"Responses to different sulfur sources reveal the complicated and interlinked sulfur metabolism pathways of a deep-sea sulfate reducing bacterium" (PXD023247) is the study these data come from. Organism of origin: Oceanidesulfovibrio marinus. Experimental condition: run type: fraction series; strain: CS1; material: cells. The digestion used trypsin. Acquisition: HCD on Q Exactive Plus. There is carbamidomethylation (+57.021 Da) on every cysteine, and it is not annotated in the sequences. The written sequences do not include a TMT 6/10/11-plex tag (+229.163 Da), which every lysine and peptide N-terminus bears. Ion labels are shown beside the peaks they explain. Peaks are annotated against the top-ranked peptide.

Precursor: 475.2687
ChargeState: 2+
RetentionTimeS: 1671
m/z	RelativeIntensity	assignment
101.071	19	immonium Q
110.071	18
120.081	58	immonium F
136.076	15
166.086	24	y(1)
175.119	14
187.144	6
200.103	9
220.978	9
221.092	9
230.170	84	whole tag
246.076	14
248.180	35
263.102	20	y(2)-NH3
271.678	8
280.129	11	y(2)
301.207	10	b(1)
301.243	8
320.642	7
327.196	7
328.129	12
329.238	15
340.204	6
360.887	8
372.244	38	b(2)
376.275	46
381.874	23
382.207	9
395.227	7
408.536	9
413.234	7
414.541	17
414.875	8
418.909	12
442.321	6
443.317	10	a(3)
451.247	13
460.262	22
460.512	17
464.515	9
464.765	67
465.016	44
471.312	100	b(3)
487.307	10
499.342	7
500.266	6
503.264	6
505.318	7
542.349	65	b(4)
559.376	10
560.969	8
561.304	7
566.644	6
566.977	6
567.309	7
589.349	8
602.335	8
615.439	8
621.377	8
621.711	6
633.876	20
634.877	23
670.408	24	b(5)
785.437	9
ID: AAVAQNF - confident
PTMs: only the fixed ones | Error: -0.3 ppm | Intensity explained: 40% | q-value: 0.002 | Observed mass: 948.523 Da | Order not shown by the fragments: none